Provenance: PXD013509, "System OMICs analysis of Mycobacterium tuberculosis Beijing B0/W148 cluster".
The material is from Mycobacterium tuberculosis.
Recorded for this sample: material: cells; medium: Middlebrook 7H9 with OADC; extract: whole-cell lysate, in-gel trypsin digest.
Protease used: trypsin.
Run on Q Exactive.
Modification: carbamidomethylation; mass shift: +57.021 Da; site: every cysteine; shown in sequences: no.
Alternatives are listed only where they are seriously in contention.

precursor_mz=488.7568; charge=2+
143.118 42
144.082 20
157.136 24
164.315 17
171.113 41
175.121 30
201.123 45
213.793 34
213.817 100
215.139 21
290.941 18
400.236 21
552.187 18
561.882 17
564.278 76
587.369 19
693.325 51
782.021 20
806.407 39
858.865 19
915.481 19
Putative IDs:
  VALEASSSGR (probable)
Modifications: none
Monoisotopic mass: 975.4985 Da
Mass error: +0.5 ppm
Share of listed intensity explained: 40%
Cleavages seen: 4 of 9
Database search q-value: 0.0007
Measured neutral mass: 975.499 Da
Order not fixed by the main ion series: V1-A2, A5-G9
Marked peaks:
143.118: a(2)
171.113: b(2)
175.121: y(1)
564.278: y(6)
693.325: y(7)
806.407: y(8)